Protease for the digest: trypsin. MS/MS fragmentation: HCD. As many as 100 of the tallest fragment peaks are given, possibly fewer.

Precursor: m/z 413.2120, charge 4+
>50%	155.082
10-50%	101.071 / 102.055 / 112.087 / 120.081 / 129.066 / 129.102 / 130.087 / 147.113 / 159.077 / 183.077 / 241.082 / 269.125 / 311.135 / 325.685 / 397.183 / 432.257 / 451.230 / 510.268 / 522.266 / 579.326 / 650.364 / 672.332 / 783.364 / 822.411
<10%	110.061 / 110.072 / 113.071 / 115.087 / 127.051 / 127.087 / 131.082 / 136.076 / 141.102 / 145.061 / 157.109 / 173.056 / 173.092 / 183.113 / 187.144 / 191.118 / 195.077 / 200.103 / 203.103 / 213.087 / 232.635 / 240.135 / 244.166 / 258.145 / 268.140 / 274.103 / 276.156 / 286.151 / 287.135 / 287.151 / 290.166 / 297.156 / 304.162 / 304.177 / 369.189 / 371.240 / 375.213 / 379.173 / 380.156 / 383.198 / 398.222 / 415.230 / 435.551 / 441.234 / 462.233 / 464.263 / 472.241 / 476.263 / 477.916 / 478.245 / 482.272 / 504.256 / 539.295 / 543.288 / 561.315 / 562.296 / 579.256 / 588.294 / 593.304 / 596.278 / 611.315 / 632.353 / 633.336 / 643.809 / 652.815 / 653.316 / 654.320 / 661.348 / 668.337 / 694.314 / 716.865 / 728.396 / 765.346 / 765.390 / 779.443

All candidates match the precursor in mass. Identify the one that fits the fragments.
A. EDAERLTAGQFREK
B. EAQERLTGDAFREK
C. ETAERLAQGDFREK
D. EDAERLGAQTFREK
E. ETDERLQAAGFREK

B: EAQERLTGDAFREK. Matches among the b and y ions: 5 for A, 14 for B, 5 for C, 5 for D and 5 for E.

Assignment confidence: 0.99
Annotated peaks: 101.071 imm Q | 102.055 a1 | 112.087 imm R-NH3 | 120.081 imm F | 129.102 y1-H2O | 130.087 y1-NH3 | 131.082 internal-TG-CO | 145.061 internal-GD-CO | 147.113 y1 | 159.077 internal-TG | 173.056 internal-GD | 173.092 a2 | 183.077 b2-H2O | 200.103 internal-AQ | 258.145 y2-H2O | 268.140 internal-ER-H2O | 274.103 internal-TGD | 276.156 y2 | 286.151 internal-ER | 290.166 y4++ | 304.177 internal-FR | 311.135 b3-H2O | 325.685 y5++ | 371.240 internal-RLT | 375.213 internal-AFR | 383.198 y6++ | 398.222 y10+++ | 415.230 y3-NH3 | 432.257 y3 | 441.234 y11+++ | 462.233 y8++ | 504.256 internal-AFRE | 561.315 y4-H2O | 562.296 y4-NH3 | 579.326 y4 | 596.278 b5-H2O | 632.353 y5-H2O | 633.336 y5-NH3 | 650.364 y5 | 661.348 y11++ | 716.865 y12-NH3++ | 765.390 y6 | 822.411 y7